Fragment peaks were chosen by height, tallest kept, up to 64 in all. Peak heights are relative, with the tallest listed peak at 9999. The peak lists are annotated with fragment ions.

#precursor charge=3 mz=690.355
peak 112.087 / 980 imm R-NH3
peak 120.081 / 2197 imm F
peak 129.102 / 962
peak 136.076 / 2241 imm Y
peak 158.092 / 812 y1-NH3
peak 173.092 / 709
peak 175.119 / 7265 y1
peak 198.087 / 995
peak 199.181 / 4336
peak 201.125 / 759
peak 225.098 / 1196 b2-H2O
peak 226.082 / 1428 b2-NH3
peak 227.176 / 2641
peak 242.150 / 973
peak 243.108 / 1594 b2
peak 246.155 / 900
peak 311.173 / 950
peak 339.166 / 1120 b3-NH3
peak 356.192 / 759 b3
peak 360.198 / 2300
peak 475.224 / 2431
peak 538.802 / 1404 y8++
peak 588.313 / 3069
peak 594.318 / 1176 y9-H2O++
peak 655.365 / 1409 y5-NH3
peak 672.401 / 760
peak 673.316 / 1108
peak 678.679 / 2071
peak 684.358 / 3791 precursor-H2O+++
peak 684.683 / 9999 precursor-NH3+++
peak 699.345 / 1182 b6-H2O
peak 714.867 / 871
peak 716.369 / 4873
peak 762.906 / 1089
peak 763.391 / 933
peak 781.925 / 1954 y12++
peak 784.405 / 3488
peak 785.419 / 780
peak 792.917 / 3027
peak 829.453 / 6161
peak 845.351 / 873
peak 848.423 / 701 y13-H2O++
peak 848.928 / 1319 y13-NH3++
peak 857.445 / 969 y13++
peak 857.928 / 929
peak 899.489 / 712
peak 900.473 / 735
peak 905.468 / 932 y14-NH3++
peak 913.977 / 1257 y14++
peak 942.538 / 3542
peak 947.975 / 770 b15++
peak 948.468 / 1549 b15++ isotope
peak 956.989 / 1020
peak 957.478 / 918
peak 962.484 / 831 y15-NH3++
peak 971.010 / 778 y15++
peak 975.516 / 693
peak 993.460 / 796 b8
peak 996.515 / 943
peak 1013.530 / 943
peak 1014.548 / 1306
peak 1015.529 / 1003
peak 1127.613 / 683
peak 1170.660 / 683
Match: QNLEPLFEQYINNLRR + a sodium ion in place of a proton (+21.982 Da) (site open) (40%); alternatively anything else (60%)
Precursor neutral mass: 2068.043 Da

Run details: The sample derives from Homo sapiens. Sample conditions: material: integrin adhesion complexes from keratinocytes; time: 72 h culture; extract: DTBP-crosslinked integrin adhesion complex isolation, in-gel trypsin digestion. The digestion used trypsin. Data were collected on Q Exactive HF.